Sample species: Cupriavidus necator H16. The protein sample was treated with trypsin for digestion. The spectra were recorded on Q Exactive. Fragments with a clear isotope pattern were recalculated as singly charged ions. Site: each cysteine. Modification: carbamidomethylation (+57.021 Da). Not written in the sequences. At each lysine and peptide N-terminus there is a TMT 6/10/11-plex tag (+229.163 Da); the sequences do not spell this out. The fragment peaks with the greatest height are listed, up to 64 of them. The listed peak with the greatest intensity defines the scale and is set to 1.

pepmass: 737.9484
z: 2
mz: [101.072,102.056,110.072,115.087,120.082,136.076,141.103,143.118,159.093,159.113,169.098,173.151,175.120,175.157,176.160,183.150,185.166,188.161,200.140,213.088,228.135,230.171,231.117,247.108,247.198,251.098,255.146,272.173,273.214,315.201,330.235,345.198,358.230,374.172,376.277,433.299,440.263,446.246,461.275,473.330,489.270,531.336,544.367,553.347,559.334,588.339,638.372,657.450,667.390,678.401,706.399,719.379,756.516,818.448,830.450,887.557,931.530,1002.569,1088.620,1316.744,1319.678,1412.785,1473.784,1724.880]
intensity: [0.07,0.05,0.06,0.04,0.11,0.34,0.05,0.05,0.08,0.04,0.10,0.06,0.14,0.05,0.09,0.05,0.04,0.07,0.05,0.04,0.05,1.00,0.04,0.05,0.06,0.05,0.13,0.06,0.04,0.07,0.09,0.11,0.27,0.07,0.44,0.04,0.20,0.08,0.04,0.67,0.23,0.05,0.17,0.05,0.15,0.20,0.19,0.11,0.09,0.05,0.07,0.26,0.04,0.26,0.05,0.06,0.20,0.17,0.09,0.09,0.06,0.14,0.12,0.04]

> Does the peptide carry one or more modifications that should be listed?
No, nothing to report.

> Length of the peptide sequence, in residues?
Its length is 9 residues.

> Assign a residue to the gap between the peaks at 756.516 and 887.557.
Between the peaks lies a gap of 131.041, matching methionine (M), for which the residue mass is 131.040.

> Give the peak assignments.
y1 +K: 376.28
y2 +P: 473.33
y3 +A: 544.37
y4 +L: 657.45
y5 +V: 756.52
y6 +M: 887.56
y8²⁺ +MV: 559.33
b1 +Q: 358.23
b2 +M: 489.27
b3 +V: 588.34
b4 +M: 719.38
b5 +V: 818.45
b6 +L: 931.53
b7 +A: 1002.57
a1: 330.24
a2: 461.28
int AP-CO: 141.10
int AP: 169.10
int MV: 231.12
immonium Q: 101.07
cleaved tag: 230.17

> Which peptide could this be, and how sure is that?
QMVMVLAPK
Match probability: 99%